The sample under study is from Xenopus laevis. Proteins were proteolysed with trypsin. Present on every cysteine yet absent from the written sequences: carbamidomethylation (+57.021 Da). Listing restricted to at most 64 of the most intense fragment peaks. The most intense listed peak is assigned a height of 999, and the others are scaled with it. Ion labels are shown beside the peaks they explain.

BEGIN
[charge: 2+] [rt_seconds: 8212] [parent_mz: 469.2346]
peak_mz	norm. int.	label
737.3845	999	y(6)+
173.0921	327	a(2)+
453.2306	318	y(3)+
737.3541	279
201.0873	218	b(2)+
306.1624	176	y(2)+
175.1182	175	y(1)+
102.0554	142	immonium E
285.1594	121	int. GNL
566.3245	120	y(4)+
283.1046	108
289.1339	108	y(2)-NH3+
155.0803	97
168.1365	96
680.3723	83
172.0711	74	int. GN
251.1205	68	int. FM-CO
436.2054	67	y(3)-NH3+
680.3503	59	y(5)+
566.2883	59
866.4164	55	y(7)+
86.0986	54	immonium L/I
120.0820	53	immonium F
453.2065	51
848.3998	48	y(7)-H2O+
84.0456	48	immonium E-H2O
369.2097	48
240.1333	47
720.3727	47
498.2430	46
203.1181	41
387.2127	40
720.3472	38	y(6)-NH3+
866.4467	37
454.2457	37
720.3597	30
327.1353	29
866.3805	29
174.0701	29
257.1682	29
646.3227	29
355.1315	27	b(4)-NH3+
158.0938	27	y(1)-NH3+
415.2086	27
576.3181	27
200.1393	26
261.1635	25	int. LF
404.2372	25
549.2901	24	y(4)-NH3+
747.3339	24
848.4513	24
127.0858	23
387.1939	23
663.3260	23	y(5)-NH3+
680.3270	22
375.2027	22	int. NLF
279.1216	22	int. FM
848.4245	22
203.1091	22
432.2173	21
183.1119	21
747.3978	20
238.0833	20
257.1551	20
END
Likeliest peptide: AEGNLFMR (prob. 99%)
Chemical formula: C40H64N12O12S; Theoretical neutral mass: 936.4487 Da; Precursor error: +6.3 ppm; Backbone bonds with an ion: 7 of 7; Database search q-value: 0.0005